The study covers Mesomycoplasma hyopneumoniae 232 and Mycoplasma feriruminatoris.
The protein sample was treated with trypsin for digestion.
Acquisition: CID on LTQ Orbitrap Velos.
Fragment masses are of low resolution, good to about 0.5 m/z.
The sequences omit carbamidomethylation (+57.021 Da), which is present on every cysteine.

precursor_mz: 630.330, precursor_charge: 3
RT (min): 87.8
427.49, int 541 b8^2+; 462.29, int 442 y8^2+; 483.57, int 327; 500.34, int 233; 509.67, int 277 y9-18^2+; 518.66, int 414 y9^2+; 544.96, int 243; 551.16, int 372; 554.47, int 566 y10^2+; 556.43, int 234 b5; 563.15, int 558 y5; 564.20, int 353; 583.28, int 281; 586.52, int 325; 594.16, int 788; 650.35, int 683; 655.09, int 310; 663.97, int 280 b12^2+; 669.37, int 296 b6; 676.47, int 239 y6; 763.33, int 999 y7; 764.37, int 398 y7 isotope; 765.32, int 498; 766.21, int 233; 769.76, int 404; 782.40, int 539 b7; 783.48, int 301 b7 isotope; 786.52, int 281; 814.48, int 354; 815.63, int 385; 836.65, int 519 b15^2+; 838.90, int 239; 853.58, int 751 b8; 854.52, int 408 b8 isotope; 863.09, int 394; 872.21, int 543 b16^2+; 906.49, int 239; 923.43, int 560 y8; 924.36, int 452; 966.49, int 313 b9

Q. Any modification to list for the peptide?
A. No modifications to list.

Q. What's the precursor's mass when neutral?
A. It comes to 1887.968 Da, via (m/z − 1.00728) × 3.

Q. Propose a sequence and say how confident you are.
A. IQNAELIALCSLDETAK
Estimated confidence: 99%

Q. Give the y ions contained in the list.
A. y5, y6, y7, y8, y9 and y10.

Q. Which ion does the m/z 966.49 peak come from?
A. The ion observed at m/z 966.49 is b9. It represents the first 9 residues (IQNAELIAL), charge 1+.